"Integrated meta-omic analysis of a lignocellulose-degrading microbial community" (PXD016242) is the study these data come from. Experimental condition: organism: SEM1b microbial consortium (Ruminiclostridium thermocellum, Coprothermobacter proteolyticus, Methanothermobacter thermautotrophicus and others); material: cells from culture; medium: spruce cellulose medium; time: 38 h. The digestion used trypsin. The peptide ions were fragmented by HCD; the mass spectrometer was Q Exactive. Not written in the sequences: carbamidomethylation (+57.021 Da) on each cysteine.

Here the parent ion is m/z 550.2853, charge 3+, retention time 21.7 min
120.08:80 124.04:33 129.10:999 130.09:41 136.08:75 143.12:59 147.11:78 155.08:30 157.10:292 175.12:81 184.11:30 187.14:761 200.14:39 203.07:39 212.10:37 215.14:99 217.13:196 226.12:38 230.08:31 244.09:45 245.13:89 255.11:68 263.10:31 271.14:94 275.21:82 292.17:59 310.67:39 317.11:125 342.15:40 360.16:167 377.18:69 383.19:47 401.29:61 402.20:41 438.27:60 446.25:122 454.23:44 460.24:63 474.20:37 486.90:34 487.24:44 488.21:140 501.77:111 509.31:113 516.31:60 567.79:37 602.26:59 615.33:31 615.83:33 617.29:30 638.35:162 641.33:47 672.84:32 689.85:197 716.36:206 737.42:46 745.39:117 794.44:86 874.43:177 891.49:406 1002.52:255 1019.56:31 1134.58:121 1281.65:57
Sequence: GVNPFDQPGVEAYKK, probability 99%
Formula: C75H113N19O23; Calculated monoisotopic mass: 1647.8257 Da; Error: +5.1 ppm; Matched intensity: 66%; Bond coverage: 13 of 14; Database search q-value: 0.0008; Neutral mass: 1647.834 Da; Order taken from the database: G1-V2
Ions assigned: 120.08 (immonium F); 129.10 (a2); 130.09 (y1-NH3); 136.08 (immonium Y); 147.11 (y1); 155.08 (int(PG)); 157.10 (b2); 184.11 (int(NP-CO)); 212.10 (int(NP)); 217.13 (int(PF-CO)); 226.12 (int(QP)); 244.09 (int(DQ)); 245.13 (int(PF)); 263.10 (int(FD)); 271.14 (b3); 275.21 (y2); 292.17 (int(YK)); 310.67 (y5-H2O^2); 360.16 (int(PFD)); 383.19 (int(PGVE)); 438.27 (y3); 446.25 (y8^2); 454.23 (int(PGVEA)); 474.20 (int(NPFD)); 488.21 (int(PFDQ)); 501.77 (y9-NH3^2); 509.31 (y4); 567.79 (y10^2); 617.29 (int(PGVEAY)); 638.35 (y5); 641.33 (y11^2); 689.85 (y12^2); 737.42 (y6); 794.44 (y7); 891.49 (y8); 1002.52 (y9-NH3); 1019.56 (y9); 1134.58 (y10); 1281.65 (y11)